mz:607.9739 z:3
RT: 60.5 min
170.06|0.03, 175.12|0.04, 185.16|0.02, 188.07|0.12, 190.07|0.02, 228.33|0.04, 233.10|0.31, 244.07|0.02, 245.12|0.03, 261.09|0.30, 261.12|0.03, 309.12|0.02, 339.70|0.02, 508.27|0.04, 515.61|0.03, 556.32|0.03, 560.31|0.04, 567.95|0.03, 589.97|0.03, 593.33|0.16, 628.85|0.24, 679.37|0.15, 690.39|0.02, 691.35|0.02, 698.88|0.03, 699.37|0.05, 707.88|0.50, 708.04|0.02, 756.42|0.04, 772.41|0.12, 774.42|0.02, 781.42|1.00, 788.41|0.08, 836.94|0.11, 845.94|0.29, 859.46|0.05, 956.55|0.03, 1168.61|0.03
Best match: MEFGTAGLRAPMGAGISR
Confidence: high
PTMs: none
Mass error: -1.5 ppm
Bonds covered: 12 of 17
Taxon: Mus musculus
Matched peaks: [(175.12, "y(1)"), (560.31, "y(6)"), (691.35, "y(7)"), (788.41, "y(8)"), (859.46, "y(9)"), (508.27, "y(10)++"), (593.33, "y(12)++"), (628.85, "y(13)++"), (679.37, "y(14)++"), (707.88, "y(15)++"), (781.42, "y(16)++"), (845.94, "y(17)++"), (261.09, "b(2)"), (245.12, "y(2)-NH3"), (1168.61, "y(12)-NH3"), (698.88, "y(15)-H2O++"), (699.37, "y(15)-NH3++"), (772.41, "y(16)-H2O++"), (836.94, "y(17)-H2O++"), (233.10, "a(2)")]

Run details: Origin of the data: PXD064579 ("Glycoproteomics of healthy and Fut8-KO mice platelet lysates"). The analysed material came from Mus musculus. The sample: material: platelet lysate; extract: HILIC glycopeptide enrichment of tryptic peptides. Enzyme: trypsin. MS2 spectra: HCD, acquired on Orbitrap Exploris 480.